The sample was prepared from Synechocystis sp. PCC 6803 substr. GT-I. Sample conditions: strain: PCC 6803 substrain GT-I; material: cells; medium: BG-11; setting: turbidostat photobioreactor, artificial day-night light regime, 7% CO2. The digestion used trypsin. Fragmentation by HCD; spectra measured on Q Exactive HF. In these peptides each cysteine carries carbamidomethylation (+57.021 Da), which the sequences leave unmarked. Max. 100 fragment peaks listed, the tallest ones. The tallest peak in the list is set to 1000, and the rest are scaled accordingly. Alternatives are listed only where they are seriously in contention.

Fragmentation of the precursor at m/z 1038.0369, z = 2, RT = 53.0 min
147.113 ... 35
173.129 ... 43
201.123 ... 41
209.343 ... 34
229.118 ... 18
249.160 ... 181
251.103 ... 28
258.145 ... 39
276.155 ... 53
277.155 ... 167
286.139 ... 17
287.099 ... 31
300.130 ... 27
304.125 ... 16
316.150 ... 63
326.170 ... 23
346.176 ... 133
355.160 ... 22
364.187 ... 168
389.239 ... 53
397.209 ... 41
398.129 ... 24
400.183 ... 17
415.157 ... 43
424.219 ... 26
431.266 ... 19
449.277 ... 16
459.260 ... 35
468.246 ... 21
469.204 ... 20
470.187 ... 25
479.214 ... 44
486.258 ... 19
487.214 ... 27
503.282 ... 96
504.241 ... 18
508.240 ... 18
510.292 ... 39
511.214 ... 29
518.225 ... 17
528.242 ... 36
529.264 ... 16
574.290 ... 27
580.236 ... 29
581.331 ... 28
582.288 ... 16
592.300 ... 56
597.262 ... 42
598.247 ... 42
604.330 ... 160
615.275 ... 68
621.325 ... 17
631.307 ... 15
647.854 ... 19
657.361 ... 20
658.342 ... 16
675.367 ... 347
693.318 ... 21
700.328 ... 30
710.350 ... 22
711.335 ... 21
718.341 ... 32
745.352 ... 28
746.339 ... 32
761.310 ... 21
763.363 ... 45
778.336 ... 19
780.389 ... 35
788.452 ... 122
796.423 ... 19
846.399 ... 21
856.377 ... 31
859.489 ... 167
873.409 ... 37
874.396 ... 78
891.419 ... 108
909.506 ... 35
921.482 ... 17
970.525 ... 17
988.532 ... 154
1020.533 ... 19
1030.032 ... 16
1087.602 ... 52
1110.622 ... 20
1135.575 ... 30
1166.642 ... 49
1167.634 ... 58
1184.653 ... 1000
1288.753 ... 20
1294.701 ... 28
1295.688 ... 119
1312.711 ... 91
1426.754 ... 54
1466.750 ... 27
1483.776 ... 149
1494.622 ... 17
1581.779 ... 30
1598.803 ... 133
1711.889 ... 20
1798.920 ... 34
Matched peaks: y1 at 147.113, internal SL-CO at 173.129, internal SL at 201.123, internal LD at 229.118, a2 at 249.160, internal YS at 251.103, y2-H2O at 258.145, y2 at 276.155, b2 at 277.155, internal LDG at 286.139, internal DGN at 287.099, internal GNQ at 300.130, internal SLD at 316.150, internal PVE at 326.170, b3-H2O at 346.176, b3 at 364.187, y3 at 389.239, internal PVEA at 397.209, internal LDGN at 400.183, internal DGNQ at 415.157, b4-H2O at 459.260, internal YSLD at 479.214, y4-NH3 at 486.258, y4 at 503.282, internal PVEAI at 510.292, b5-H2O at 574.290, internal PVEAIA at 581.331, b5 at 592.300, y5 at 604.330, b6-H2O at 631.307, y12-H2O++ at 647.854, y6-H2O at 657.361, y6-NH3 at 658.342, y6 at 675.367, b7-H2O at 745.352, b7-NH3 at 746.339, b7 at 763.363, y7 at 788.452, y8 at 859.489, b8-H2O at 873.409, b8-NH3 at 874.396, b8 at 891.419, y9-H2O at 970.525, y9 at 988.532, y10 at 1087.602, y11-H2O at 1166.642, y11-NH3 at 1167.634, y11 at 1184.653, y12-H2O at 1294.701, y12-NH3 at 1295.688, y12 at 1312.711, y13 at 1426.754, y14-NH3 at 1466.750, y14 at 1483.776, y15-NH3 at 1581.779, y15 at 1598.803, y16 at 1711.889, y17 at 1798.920
Likeliest peptide: LYSLDGNQPVEAIATNLEK [99%]
Modified residues: none; Theoretical neutral mass: 2074.0582 Da; Precursor mass error: +0.5 ppm; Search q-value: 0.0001; Protein: Adenylate kinase 1 (adk1, P73302)